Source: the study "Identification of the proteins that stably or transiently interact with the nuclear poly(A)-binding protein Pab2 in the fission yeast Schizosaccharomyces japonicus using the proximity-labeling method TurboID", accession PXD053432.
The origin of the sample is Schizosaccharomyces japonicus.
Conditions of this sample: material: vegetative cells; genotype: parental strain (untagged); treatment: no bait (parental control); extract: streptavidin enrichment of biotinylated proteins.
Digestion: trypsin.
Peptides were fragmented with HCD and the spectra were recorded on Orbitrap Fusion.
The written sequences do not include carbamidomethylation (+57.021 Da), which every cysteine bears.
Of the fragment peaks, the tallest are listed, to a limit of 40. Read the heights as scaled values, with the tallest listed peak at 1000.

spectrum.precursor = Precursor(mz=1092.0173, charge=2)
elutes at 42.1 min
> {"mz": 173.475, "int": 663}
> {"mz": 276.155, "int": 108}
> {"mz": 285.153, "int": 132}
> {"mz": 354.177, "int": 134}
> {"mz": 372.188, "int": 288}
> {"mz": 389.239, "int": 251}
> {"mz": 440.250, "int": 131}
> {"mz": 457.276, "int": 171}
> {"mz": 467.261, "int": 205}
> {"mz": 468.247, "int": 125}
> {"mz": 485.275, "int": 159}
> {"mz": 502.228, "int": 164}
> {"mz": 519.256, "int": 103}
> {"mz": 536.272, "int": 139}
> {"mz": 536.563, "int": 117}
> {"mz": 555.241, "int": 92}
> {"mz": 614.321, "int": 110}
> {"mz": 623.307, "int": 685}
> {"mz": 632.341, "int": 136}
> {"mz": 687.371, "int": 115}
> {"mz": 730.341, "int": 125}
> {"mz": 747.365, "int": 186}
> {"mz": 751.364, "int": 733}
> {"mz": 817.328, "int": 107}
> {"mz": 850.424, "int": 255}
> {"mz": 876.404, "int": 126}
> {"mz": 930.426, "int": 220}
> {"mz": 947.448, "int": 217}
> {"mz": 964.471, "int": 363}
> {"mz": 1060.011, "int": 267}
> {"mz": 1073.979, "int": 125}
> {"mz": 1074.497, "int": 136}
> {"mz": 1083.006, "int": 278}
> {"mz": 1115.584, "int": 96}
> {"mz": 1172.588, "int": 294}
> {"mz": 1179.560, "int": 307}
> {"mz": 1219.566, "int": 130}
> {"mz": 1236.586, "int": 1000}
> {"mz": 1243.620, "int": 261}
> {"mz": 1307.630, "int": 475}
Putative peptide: IGNSLFDEAGSQNVQSM(ox)IEK (99%)
Molecular formula: C91H147N25O35S
Mass error: -0.5 ppm
Backbone bonds with an ion: 15 of 19
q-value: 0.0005
Measured neutral mass: 2182.020 Da
Annotated peaks:
276.155 y2
285.153 b3
354.177 b4-H2O
372.188 b4
389.239 y3
457.276 a5
467.261 b5-H2O
468.247 b5-NH3
485.275 b5
519.256 y4-NH3
536.272 y4
614.321 b6-H2O
623.307 y5
632.341 b6
730.341 b7-NH3
747.365 b7
751.364 y6
850.424 y7
876.404 b8
930.426 b9-NH3
947.448 b9
964.471 y8
1060.011 precursor-CH4SO(2+)
1083.006 precursor-H2O(2+)
1172.588 y11-CH4SO
1179.560 y10
1219.566 b12
1236.586 y11
1243.620 y12-CH4SO
1307.630 y12